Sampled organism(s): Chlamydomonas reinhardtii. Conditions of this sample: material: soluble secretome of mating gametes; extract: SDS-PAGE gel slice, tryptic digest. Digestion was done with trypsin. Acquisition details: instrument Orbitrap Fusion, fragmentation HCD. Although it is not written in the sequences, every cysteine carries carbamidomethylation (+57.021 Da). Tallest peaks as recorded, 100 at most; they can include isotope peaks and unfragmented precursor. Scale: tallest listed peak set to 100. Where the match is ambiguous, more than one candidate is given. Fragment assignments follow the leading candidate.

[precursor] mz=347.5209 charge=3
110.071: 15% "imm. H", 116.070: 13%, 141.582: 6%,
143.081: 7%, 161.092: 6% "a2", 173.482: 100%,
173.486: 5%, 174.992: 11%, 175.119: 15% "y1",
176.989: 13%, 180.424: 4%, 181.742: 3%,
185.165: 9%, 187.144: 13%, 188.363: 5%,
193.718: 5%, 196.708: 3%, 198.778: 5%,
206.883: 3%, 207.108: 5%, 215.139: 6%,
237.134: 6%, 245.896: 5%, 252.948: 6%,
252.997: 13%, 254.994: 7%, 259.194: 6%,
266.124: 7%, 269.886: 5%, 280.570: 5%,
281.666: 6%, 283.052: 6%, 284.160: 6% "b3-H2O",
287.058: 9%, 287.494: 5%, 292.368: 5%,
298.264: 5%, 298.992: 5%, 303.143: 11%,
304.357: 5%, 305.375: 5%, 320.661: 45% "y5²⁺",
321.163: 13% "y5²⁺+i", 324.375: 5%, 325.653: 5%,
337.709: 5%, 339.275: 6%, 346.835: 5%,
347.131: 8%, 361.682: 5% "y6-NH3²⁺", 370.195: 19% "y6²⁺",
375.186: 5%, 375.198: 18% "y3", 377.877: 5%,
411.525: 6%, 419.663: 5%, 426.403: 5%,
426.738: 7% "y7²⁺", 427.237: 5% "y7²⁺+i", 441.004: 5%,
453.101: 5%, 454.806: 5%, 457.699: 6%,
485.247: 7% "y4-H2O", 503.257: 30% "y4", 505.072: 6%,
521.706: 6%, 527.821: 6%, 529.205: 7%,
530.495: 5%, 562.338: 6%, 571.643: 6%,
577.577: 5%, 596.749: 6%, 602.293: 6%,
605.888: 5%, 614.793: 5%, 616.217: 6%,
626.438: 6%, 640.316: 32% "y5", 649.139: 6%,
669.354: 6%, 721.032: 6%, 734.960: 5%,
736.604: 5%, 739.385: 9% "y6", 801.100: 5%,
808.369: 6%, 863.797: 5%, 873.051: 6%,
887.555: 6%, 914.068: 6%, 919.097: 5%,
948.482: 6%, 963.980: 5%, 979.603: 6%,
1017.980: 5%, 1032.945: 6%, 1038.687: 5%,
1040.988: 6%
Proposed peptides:
  STLVHQAER	0.99
PTMs: none
Elemental formula: C43H73N15O15
Monoisotopic mass: 1039.5411 Da
Explained intensity: 28%
Cleavages seen: 6 of 8
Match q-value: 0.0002
From protein: Uncharacterized protein (CHLRE_12g513950v5, A8JHB2)
Taxon: Chlamydomonas reinhardtii
Observed mass: 1039.541 Da
Order not fixed by the main ion series: S1-T2, A7-E8